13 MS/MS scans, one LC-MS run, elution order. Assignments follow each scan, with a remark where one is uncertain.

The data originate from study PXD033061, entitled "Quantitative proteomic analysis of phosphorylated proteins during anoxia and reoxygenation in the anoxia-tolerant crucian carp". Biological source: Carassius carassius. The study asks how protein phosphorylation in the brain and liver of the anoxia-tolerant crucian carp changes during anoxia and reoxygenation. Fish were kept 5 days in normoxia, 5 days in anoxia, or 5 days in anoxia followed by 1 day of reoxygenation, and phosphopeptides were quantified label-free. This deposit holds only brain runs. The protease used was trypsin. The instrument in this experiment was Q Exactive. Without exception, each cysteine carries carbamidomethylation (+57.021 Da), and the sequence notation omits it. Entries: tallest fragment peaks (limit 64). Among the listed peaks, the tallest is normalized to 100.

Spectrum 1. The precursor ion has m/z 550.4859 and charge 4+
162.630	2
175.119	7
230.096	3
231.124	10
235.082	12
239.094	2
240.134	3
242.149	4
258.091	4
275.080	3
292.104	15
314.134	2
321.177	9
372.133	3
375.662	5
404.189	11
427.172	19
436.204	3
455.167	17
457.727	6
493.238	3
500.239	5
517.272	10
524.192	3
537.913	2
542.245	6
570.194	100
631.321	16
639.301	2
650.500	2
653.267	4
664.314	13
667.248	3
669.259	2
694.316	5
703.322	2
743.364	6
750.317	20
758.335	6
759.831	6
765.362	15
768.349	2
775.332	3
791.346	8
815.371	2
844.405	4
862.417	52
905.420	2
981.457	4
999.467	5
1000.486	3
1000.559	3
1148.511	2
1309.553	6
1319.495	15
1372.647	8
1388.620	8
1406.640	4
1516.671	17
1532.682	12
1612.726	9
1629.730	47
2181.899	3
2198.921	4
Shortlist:
1) HN[Ammonia-loss]GYDPCNMKHPTDLDSSK	75%
2) none of these	25%
Fragment ions: 570.194 is b5; 862.417 is y8; 1629.730 is y14; 427.172 is a4; 455.167 is b4; 1319.495 is b11-H2O; 292.104 is b3; 765.362 is y7; 664.314 is y6; 235.082 is b2; 1532.682 is y13; 321.177 is y3; 1372.647 is y12; 542.245 is int. PTDLD; 758.335 is y13-NH3²⁺; 500.239 is y9²⁺; 999.467 is y9; 844.405 is y8-H2O; 258.091 is int. PC; 2198.921 is prec; 981.457 is y9-H2O; 372.133 is int. PCN; 667.248 is b6; 436.204 is y4; 275.080 is b3-NH3; 230.096 is int. PC-CO; 815.371 is y14²⁺; 314.134 is int. PTD; 669.259 is b11²⁺

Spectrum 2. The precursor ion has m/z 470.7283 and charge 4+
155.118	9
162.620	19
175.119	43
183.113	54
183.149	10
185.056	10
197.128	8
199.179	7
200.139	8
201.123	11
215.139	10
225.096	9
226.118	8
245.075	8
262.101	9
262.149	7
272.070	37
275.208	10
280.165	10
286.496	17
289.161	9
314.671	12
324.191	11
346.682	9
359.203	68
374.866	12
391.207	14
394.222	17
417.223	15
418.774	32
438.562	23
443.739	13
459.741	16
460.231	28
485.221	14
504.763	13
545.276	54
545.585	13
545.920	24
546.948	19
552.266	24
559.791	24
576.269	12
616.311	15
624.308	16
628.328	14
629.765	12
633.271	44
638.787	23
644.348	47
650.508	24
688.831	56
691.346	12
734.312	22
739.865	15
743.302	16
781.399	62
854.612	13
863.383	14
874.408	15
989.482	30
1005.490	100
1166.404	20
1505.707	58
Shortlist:
1) QCLTEELSHHVQQNR via the M+1 peak	99%
Fragment ions: 1005.490 is y8; 781.399 is y6; 688.831 is y11²⁺; 545.276 is y4; 644.348 is y5; 175.119 is y1; 272.070 is b2-NH3; 559.791 is y9²⁺; 459.741 is y7²⁺; 624.308 is y10²⁺; 743.302 is b6-H2O; 874.408 is b7; 417.223 is y3; 391.207 is y6²⁺; 485.221 is b4-H2O; 289.161 is y2

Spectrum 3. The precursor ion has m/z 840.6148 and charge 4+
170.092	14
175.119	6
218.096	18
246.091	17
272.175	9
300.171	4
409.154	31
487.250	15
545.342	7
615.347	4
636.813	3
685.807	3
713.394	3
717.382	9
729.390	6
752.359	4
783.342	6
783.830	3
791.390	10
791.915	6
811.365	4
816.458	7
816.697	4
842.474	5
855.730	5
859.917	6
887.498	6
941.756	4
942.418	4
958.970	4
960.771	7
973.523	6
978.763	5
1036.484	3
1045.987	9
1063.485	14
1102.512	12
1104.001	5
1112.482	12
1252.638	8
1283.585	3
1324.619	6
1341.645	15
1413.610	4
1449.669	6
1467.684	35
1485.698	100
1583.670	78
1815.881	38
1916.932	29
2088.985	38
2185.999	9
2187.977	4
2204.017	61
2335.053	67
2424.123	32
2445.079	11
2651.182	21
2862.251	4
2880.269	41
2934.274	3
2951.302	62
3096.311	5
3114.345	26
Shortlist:
1) NMYAGGDSTQMN[Deamidated]GDTPHSGGQGGGGHAVGDELKR	95%
Fragment ions: 2335.053 is y24; 2951.302 is y31; 2204.017 is y23; 2880.269 is y30; 2088.985 is y22; 1815.881 is y19; 409.154 is b3; 1916.932 is y20; 3114.345 is y32; 2651.182 is y27; 218.096 is a2; 246.091 is b2; 1102.512 is y23²⁺; 2445.079 is y25-H2O; 791.390 is y17²⁺; 2185.999 is y23-H2O; 717.382 is y6; 1252.638 is y13; 545.342 is y4; 816.458 is y7; 859.917 is y18²⁺; 887.498 is y8; 175.119 is y1; 3096.311 is y32-H2O; 2862.251 is y30-H2O; 958.970 is y20²⁺; 941.756 is y29³⁺; 2934.274 is y31-NH3; 1036.484 is y22-NH3²⁺

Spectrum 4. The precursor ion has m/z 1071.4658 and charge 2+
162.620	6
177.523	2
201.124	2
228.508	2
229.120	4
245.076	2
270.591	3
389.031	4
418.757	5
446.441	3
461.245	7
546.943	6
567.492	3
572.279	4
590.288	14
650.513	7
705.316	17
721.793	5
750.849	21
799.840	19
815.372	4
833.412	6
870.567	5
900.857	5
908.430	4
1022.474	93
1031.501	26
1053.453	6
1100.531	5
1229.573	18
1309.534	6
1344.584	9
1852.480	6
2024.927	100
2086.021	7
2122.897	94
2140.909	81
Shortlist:
1) EVISNGVDES[Phospho]PTKDEASQR via the M+1 peak	90%
Fragment ions: 1031.501 is y9; 750.849 is y14-H3PO4²⁺; 799.840 is y14²⁺; 1229.573 is y11-H3PO4; 705.316 is y6; 590.288 is y5; 461.245 is y4; 833.412 is y7; 1309.534 is y11-H2O; 1100.531 is y10-H3PO4; 721.793 is y12²⁺; 572.279 is y5-H2O; 229.120 is b2; 201.124 is a2

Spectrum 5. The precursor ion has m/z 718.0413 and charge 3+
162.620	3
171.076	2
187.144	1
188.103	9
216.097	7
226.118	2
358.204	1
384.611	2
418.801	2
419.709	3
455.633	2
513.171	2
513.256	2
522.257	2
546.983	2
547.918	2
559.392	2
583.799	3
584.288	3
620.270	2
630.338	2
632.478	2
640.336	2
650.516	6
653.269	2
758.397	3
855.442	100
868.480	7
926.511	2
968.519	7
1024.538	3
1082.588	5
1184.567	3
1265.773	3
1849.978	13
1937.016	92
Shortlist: unidentified

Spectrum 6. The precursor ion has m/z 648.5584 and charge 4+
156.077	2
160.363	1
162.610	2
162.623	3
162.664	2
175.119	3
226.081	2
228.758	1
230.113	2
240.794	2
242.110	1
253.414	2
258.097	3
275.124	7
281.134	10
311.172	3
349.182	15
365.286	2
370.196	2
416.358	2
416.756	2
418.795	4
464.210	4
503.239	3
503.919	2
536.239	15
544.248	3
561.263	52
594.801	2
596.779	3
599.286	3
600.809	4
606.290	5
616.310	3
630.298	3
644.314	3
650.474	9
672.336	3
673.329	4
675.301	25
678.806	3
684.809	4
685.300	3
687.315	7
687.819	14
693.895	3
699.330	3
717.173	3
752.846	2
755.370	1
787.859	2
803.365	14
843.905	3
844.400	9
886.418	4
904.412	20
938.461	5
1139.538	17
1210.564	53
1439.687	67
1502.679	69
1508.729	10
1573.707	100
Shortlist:
1) HHLDLGHNSQAYEALTQNPDSSR via the M+1 peak	98%
Fragment ions: 1573.707 is b14; 1502.679 is b13; 1210.564 is b11; 561.263 is y5; 675.301 is y6; 904.412 is y8; 1139.538 is b10; 349.182 is y3; 803.365 is y7; 687.819 is b12²⁺+i; 281.134 is y5²⁺; 844.400 is b15²⁺+i; 687.315 is b12²⁺; 275.124 is b2; 464.210 is y4; 673.329 is b6; 886.418 is y8-H2O; 175.119 is y1; 616.310 is b5; 503.239 is b4; 843.905 is b15²⁺; 678.806 is b12-NH3²⁺; 596.779 is b11-H2O²⁺; 230.113 is int. TQ; 370.196 is b3-H2O

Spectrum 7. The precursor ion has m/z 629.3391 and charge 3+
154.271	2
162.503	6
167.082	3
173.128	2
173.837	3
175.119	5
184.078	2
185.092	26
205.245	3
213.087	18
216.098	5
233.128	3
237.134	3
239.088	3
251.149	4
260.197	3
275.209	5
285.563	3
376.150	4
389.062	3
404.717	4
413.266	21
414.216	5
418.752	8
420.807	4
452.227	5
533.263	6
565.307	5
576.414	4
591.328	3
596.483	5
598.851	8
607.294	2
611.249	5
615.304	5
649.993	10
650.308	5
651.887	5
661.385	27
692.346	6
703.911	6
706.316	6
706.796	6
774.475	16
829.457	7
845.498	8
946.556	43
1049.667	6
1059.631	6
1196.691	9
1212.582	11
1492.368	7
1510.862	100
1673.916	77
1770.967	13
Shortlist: unidentified

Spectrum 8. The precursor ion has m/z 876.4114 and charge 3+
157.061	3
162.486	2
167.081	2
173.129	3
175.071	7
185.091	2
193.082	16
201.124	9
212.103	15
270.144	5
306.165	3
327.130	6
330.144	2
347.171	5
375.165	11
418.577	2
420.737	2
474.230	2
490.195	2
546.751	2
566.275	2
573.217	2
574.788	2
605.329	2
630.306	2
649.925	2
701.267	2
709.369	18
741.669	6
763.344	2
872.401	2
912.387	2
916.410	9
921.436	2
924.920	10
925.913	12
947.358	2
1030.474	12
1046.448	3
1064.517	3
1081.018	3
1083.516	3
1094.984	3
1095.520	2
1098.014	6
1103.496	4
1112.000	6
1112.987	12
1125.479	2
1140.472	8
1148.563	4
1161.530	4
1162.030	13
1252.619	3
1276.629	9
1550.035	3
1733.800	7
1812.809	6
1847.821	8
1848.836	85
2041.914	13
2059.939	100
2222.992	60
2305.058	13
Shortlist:
1) HKTDLNPDNLQGGDDLDPNYVLSS	90%
Fragment ions: 2059.939 is b19; 1848.836 is b17; 2222.992 is b20; 709.369 is b6; 193.082 is y2; 212.103 is int. NP; 2305.058 is b21-NH3; 2041.914 is b19-H2O; 1030.474 is b19²⁺; 375.165 is int. PNY; 924.920 is b17²⁺; 1276.629 is b11; 201.124 is int. LS; 916.410 is b17-NH3²⁺; 1733.800 is b16; 175.071 is y2-H2O; 327.130 is int. NPD; 1112.000 is b20²⁺; 1148.563 is b10; 1103.496 is b20-NH3²⁺; 1161.530 is b21²⁺; 173.129 is int. LS-CO; 306.165 is y3; 921.436 is b8; 630.306 is b11-NH3²⁺; 566.275 is b10-NH3²⁺; 574.788 is b10²⁺; 490.195 is int. DPNY

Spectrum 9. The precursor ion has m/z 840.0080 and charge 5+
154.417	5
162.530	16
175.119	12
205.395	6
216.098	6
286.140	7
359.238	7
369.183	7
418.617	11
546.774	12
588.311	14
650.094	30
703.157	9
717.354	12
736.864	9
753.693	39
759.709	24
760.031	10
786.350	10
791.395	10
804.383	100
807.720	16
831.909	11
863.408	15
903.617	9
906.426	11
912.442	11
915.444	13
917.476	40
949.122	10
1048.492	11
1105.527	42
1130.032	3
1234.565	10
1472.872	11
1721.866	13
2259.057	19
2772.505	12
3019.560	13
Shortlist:
1) QKEHEMAIHALKDQVACQSAISQEQVEGMLSENDALR via the M+2 peak	90%
Fragment ions: 804.383 is y7; 1105.527 is y10; 917.476 is y8; 2259.057 is b20-NH3; 588.311 is y5; 175.119 is y1; 717.354 is y6; 1048.492 is y9; 1234.565 is y11; 286.140 is y5-NH3²⁺; 359.238 is y3; 369.183 is b3-NH3; 216.098 is int. QS; 1130.032 is b20-NH3²⁺

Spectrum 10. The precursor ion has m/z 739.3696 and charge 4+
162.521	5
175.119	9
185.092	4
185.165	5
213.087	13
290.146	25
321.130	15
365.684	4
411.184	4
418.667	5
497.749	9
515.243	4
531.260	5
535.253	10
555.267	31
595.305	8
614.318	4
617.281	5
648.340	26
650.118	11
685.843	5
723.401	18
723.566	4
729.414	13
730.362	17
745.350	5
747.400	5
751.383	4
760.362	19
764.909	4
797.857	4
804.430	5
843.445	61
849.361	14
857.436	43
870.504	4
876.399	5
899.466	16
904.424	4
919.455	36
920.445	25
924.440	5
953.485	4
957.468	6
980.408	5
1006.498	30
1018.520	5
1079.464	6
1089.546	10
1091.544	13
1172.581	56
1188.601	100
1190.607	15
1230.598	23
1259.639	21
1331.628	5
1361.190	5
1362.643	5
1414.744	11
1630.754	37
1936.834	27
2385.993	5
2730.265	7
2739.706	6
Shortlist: not identified

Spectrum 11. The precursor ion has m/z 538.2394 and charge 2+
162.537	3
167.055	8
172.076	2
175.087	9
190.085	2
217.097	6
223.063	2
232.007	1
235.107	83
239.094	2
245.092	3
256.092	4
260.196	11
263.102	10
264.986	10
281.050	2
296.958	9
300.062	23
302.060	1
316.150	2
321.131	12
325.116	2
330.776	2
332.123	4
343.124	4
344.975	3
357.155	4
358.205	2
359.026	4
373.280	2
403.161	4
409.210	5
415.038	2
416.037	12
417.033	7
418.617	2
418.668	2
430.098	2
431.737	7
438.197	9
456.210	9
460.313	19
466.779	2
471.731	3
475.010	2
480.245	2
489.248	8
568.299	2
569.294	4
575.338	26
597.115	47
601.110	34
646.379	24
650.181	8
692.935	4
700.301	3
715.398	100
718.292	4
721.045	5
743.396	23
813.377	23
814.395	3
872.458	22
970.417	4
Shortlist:
1) DFS[Phospho]ADSLLK	99%
Fragment ions: 715.398 is y7-H3PO4; 235.107 is a2; 575.338 is y5; 646.379 is y6; 813.377 is y7; 460.313 is y4; 260.196 is y2; 263.102 is b2; 489.248 is prec-H3PO4²⁺; 431.737 is y8-H3PO4²⁺; 332.123 is b3-H3PO4; 718.292 is b7-H3PO4; 403.161 is b4-H3PO4; 245.092 is b2-H2O; 430.098 is b3; 358.205 is y7-H3PO4²⁺; 373.280 is y3; 316.150 is int. DSL

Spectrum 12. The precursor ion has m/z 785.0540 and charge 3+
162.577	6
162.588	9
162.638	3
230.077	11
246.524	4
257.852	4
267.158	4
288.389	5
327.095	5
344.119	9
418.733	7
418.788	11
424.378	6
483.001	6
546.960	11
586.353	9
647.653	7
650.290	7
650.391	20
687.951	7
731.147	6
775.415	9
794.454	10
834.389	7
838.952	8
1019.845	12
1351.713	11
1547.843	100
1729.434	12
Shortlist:
1) DNNWFEPVSLDIEHAPQITK	90%
Fragment ions: 1547.843 is y14; 230.077 is b2; 1351.713 is y12; 794.454 is y7; 586.353 is y5; 344.119 is b3; 838.952 is y15²⁺; 327.095 is b3-NH3

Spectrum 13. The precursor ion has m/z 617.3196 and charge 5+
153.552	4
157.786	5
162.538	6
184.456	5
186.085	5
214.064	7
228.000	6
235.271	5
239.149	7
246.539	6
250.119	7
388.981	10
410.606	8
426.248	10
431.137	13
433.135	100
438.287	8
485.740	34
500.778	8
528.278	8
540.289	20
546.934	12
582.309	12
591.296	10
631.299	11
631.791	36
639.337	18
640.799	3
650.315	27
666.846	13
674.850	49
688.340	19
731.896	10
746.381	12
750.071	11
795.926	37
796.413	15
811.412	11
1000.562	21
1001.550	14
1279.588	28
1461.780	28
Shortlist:
1) QKYPDKEFDQLVELANYYALLHQQK via the M+1 peak	90%
Fragment ions: 674.850 is y11²⁺; 795.926 is y13²⁺; 631.791 is b10-NH3²⁺; 1279.588 is b10; 1461.780 is y12; 1000.562 is y8; 540.289 is y4; 688.340 is b11-NH3²⁺; 639.337 is y10²⁺; 746.381 is b12²⁺; 582.309 is y9²⁺; 631.299 is b10-H2O²⁺; 500.778 is y8²⁺; 239.149 is b2-H2O; 186.085 is int. AN